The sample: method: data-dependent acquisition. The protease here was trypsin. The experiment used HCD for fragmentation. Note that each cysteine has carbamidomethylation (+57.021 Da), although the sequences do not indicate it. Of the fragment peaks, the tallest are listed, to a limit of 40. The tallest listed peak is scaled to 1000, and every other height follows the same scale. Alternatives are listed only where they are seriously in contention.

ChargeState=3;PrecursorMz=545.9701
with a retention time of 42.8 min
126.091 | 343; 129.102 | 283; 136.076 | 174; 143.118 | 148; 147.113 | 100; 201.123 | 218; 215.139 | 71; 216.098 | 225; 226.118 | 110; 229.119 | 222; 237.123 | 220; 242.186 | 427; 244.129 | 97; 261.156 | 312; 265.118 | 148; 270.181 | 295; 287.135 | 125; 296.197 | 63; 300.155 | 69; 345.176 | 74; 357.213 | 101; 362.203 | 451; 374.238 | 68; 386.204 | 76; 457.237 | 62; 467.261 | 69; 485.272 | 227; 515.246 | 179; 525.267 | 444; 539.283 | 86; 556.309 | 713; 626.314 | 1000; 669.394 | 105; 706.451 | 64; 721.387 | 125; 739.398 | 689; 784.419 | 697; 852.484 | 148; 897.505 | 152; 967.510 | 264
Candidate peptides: {"K[+42.0106]VSQALDILTYTNK": "55%", "[+42.0106]-KVSQALDILTYTNK": "30%"}
The fragments leave the site open.
Measured neutral mass: 1634.888 Da
Annotated peaks for the first candidate: 126.091 imm K(ac)-NH3 | 129.102 y1-H2O | 136.076 imm Y | 143.118 a1 | 147.113 y1 | 201.123 internal LD-CO | 215.139 internal LT | 216.098 internal SQ | 229.119 internal LD | 237.123 internal TY-CO | 242.186 a2 | 244.129 y2-NH3 | 261.156 y2 | 265.118 internal TY | 270.181 b2 | 287.135 internal SQA | 300.155 internal ALD | 345.176 y3-NH3 | 357.213 b3 | 362.203 y3 | 386.204 internal VSQA | 467.261 b4-H2O | 485.272 b4 | 525.267 y4 | 539.283 b5-NH3 | 556.309 b5 | 626.314 y5 | 669.394 b6 | 721.387 y6-H2O | 739.398 y6 | 784.419 b7 | 852.484 y7 | 897.505 b8 | 967.510 y8